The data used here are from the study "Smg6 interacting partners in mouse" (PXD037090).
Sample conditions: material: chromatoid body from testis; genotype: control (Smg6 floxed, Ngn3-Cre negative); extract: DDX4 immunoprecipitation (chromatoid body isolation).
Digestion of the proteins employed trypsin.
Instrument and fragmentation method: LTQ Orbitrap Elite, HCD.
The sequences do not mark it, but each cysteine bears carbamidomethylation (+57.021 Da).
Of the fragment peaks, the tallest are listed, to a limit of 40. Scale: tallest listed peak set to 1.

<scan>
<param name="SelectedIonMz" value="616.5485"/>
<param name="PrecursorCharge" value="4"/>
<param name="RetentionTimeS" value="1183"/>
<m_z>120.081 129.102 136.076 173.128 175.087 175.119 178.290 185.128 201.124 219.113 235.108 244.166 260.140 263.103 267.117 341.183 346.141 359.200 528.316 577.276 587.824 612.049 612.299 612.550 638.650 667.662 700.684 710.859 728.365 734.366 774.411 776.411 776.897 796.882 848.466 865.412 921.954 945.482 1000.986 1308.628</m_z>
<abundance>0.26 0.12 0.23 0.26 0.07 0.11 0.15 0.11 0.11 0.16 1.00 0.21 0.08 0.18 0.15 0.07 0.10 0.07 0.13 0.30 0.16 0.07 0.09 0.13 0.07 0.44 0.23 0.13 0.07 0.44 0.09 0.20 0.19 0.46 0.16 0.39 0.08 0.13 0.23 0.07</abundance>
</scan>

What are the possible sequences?
#1 DFTVSALHGDMDQKERDVIMR 0.99

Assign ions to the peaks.
175.119 is y1; 587.824 is y9++; 710.859 is y11++; 796.882 is y13++; 865.412 is y14++; 577.276 is y14+++; 921.954 is y15++; 638.650 is y16+++; 1000.986 is y17++; 667.662 is y17+++; 700.684 is y18+++; 263.103 is b2; 734.366 is b7; 346.141 is b3-H2O; 235.108 is a2; 612.049 is parent-H2O++++; 612.299 is parent-NH3++++; 173.128 is internal TV-CO; 185.128 is internal AL; 201.124 is internal TV; 120.081 is F immonium; 612.550 is parent-NH3++++ iso1

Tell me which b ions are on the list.
b2 and b7.

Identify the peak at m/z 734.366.
The annotation at m/z 734.366 is b7, which stands for the first 7 residues (DFTVSAL), charge 1+.

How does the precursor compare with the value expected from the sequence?
A theoretical m/z of 616.5493 puts the error at -1.4 ppm.

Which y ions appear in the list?
y1, y9, y11, y13, y14, y15, y16, y17 and y18.